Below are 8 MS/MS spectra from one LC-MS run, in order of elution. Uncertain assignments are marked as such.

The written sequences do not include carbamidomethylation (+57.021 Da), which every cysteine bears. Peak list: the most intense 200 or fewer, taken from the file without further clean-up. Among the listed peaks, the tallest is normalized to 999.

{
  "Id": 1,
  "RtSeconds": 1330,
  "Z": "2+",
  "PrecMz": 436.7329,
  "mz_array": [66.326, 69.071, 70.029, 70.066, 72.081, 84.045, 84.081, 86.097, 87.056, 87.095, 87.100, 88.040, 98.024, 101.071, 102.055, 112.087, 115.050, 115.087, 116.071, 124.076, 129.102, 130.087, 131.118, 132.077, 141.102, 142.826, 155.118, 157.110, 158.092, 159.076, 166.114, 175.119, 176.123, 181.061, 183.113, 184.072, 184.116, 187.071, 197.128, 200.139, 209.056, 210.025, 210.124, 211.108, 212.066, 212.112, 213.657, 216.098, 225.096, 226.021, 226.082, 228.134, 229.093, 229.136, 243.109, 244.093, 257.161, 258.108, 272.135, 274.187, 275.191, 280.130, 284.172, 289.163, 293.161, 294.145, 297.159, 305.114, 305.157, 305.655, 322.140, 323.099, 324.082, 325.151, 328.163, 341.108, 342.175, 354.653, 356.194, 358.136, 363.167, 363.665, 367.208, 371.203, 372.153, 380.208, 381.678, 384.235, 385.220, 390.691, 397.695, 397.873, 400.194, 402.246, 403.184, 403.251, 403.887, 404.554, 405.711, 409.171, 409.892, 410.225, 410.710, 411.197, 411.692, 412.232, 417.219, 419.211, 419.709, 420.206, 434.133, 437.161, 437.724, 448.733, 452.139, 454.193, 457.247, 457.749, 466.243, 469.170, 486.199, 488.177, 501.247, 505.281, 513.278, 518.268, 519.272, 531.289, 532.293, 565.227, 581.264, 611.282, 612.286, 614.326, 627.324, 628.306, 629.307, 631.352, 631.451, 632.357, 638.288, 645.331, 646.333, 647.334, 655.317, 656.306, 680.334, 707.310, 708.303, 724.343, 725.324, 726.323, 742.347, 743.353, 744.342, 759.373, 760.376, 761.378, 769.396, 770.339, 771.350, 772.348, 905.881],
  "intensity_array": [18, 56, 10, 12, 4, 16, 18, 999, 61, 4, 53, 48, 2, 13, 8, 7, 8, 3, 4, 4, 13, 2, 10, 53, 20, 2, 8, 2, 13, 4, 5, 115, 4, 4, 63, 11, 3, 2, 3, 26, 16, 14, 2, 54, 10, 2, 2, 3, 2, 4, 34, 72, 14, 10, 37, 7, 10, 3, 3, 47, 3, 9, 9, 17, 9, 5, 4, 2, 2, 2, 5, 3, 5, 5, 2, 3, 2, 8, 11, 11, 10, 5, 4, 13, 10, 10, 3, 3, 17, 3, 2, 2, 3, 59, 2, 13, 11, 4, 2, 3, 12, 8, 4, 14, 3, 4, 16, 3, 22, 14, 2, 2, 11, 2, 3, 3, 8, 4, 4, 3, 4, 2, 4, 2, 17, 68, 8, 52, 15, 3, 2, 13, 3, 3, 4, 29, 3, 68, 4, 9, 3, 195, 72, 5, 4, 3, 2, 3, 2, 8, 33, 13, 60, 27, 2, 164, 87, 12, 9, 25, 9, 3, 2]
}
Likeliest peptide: NLNLENR [speculative]; ANGVEINR [speculative]; NLNELNR [speculative]; LNNLENR [speculative]
Assignments under the best match: 84.045 [E-H2O immonium], 86.097 [L/I immonium], 87.056 [a1], 87.100 [L/I immonium 13C], 102.055 [E immonium], 112.087 [R-NH3 immonium], 158.092 [y1-NH3], 175.119 [y1], 176.123 [y1 13C], 200.139 [a2], 210.124 [b2-H2O], 211.108 [b2-NH3], 212.112 [b2-NH3 13C], 216.098 [internal EN-CO], 226.082 [internal EN-H2O], 228.134 [b2], 229.136 [b2 13C], 244.093 [internal EN], 272.135 [y2-NH3], 289.163 [y2], 325.151 [b3-NH3], 342.175 [b3], 400.194 [y3-H2O], 513.278 [y4-H2O], 531.289 [y4], 532.293 [y4 13C], 627.324 [y5-H2O], 628.306 [y5-NH3], 629.307 [y5-NH3 13C], 645.331 [y5], 646.333 [y5 13C], 647.334 [y5 13C2], 680.334 [b6-H2O]

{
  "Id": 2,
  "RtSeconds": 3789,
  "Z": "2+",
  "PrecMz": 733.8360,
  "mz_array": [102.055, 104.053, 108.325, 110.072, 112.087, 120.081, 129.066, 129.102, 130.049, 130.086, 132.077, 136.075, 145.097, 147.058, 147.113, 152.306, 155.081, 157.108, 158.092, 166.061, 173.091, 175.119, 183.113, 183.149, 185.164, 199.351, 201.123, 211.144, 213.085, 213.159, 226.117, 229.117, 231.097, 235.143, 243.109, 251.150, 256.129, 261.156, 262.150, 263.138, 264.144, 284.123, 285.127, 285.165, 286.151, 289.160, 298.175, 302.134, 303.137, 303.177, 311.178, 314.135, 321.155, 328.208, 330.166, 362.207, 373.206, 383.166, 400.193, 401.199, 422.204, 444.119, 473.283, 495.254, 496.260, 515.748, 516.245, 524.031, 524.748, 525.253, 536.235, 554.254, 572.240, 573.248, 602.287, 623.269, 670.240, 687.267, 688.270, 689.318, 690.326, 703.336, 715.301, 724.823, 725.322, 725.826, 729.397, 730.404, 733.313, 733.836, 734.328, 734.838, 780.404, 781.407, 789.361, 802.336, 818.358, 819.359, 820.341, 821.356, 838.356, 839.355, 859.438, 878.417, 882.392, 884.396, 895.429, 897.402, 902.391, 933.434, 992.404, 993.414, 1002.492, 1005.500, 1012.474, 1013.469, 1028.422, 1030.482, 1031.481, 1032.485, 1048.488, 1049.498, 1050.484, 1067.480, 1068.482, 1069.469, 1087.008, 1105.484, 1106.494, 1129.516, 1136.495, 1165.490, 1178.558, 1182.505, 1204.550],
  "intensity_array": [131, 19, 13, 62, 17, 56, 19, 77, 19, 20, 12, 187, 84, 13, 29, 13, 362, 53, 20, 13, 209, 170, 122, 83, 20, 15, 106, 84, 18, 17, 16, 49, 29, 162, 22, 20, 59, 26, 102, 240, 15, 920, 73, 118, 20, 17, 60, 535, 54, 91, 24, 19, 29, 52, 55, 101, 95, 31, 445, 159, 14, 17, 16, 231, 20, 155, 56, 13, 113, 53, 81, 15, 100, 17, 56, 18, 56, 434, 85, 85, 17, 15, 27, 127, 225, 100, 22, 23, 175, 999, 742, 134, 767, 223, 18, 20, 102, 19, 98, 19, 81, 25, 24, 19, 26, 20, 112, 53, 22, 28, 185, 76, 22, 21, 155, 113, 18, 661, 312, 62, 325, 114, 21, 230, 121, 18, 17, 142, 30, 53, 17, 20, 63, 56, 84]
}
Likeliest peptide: no confident match

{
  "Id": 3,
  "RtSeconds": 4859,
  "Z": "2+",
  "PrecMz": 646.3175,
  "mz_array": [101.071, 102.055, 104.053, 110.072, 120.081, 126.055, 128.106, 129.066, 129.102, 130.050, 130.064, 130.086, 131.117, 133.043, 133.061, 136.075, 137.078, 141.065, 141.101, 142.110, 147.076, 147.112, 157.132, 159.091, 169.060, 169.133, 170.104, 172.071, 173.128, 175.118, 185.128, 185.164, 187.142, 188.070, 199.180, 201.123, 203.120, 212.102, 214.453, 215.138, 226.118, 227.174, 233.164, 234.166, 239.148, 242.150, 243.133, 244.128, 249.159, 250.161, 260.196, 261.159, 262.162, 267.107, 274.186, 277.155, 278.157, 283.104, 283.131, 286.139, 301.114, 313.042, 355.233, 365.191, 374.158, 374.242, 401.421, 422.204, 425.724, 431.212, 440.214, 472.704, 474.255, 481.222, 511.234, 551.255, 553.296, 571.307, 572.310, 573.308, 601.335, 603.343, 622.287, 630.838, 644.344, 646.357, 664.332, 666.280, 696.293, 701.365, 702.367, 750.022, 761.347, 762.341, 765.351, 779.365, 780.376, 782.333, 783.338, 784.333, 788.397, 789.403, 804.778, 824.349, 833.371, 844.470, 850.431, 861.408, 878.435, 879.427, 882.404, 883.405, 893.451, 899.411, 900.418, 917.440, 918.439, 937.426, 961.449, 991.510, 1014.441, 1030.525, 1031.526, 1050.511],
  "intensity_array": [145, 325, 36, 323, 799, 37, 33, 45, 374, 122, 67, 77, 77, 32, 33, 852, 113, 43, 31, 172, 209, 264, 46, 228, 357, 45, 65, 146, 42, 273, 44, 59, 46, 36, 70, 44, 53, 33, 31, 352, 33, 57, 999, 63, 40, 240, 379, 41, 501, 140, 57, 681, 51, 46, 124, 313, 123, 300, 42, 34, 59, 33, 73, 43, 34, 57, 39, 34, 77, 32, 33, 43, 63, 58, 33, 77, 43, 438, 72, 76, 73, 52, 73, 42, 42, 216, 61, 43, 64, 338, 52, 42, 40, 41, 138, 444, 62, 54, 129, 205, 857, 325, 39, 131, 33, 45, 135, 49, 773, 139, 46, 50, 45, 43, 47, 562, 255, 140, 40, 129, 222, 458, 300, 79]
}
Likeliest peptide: no confident match
Some peaks fit a peptide that may have been co-isolated: FLLESGANANVR (2+, m/z 645.84): 175.118 [y1], 261.159 [b2], 274.186 [y2], 374.242 [b3], 573.308 [y5], 644.344 [y6], 701.365 [y7], 788.397 [y8], 917.440 [y9], 1030.525 [y10]

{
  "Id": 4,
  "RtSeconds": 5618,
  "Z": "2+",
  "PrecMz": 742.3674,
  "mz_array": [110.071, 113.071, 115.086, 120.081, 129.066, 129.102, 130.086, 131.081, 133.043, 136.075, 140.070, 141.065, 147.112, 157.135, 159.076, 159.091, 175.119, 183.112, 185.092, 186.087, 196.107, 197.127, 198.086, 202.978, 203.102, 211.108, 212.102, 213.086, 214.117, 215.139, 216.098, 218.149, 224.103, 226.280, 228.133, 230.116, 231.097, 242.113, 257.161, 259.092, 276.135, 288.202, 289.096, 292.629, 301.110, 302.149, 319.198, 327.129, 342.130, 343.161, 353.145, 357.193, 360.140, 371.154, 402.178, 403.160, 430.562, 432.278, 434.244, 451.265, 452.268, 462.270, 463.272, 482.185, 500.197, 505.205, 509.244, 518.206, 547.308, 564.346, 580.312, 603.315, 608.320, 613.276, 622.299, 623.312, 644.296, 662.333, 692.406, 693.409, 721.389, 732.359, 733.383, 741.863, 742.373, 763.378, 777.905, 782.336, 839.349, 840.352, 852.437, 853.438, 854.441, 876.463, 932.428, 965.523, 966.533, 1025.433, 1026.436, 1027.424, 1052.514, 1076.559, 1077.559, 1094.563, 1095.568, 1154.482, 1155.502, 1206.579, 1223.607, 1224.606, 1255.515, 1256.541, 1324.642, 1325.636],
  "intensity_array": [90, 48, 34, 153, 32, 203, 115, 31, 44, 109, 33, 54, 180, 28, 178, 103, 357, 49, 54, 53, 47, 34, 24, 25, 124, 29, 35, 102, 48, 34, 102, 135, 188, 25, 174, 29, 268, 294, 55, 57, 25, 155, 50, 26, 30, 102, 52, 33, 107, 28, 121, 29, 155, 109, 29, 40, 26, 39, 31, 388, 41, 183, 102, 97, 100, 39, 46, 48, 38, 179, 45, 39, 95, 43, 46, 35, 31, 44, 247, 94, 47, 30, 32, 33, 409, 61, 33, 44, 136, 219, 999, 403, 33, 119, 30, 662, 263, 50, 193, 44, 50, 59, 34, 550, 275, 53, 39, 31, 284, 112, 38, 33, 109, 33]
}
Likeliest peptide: no reliable match

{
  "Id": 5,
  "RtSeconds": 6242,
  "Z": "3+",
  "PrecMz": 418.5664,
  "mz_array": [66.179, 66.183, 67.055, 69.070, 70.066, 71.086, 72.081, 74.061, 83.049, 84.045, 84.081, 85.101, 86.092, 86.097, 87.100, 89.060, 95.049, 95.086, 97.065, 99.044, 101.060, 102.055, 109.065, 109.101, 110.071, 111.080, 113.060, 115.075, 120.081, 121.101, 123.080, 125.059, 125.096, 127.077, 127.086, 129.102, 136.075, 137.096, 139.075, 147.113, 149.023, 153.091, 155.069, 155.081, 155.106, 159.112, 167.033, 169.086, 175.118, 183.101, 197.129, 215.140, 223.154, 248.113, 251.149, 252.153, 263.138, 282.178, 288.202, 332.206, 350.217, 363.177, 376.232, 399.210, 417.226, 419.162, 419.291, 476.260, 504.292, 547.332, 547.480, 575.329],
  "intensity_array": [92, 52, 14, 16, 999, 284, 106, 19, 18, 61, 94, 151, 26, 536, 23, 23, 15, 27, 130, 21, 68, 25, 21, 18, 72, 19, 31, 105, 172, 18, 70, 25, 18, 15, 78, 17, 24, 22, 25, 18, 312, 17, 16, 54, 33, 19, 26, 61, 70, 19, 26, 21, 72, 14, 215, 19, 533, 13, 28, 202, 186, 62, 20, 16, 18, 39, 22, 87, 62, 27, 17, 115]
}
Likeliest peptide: unidentified

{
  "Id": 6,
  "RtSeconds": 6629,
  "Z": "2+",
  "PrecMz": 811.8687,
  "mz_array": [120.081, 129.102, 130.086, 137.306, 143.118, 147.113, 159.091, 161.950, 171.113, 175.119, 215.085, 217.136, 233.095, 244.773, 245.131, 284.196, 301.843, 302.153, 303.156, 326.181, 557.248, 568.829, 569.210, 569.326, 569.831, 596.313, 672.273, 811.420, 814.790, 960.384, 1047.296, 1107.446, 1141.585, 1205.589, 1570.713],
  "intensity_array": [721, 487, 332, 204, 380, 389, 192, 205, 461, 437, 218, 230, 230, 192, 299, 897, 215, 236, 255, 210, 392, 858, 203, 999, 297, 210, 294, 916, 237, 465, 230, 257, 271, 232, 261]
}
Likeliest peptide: unassigned

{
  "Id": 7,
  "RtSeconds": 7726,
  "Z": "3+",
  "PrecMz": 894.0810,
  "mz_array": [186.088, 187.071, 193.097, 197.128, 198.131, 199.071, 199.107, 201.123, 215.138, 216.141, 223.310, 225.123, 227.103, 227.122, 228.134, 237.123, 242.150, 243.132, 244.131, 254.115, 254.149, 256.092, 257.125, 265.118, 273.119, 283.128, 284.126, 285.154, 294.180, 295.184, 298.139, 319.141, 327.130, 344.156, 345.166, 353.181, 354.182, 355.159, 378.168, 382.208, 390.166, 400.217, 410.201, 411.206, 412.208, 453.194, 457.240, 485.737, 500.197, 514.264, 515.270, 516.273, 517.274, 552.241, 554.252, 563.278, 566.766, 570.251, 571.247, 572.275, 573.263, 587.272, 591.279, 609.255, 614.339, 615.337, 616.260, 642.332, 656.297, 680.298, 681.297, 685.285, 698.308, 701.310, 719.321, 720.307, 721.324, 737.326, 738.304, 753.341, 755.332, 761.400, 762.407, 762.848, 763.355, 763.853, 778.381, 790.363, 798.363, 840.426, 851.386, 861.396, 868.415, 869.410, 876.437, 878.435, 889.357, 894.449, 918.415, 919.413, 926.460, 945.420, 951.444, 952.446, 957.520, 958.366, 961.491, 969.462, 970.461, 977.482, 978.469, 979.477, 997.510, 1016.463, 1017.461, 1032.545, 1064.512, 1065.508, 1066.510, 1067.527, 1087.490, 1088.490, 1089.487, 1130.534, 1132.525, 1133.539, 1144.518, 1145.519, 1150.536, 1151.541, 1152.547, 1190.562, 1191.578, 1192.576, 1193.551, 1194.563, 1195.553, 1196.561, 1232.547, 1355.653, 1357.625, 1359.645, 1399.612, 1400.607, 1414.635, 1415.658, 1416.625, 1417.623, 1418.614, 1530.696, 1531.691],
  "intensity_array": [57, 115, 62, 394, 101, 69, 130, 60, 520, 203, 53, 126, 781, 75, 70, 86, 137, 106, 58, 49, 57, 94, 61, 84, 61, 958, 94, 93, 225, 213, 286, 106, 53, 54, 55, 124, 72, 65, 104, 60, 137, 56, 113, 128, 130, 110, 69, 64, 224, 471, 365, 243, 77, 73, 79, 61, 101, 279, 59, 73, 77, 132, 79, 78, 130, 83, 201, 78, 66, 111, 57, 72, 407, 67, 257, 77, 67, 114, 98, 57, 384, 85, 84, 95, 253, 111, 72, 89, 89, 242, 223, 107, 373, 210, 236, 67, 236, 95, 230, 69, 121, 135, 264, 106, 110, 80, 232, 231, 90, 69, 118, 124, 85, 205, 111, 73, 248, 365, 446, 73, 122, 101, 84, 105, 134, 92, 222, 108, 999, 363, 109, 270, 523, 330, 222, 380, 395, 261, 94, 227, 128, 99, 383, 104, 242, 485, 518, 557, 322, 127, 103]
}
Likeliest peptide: none found

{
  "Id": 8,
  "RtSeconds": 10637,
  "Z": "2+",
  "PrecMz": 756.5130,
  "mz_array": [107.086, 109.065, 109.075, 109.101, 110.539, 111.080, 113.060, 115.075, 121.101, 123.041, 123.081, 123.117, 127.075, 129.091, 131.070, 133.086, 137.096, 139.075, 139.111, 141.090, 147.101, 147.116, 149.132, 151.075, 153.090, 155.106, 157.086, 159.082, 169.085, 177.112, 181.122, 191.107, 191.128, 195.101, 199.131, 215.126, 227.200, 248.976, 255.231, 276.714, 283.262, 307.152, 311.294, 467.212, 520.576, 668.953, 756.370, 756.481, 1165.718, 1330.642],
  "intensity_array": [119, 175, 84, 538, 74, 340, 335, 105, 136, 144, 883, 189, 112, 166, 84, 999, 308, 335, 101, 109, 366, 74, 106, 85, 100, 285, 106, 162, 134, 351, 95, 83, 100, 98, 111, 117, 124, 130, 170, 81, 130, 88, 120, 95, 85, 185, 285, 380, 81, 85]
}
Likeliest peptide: unassigned

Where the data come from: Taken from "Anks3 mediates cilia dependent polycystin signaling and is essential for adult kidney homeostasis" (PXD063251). In terms of species, the sample is from Mus musculus. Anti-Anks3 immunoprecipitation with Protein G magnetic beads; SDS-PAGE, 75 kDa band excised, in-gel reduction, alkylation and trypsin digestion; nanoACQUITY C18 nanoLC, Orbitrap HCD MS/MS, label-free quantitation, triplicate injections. Sample conditions: strain: Pkd1 flox/flox; Pax8rtTA; TetOCre; material: primary kidney cell culture; extract: anti-Anks3 immunoprecipitate, 75 kDa gel band. Digested with trypsin. Data acquired on Q Exactive Plus.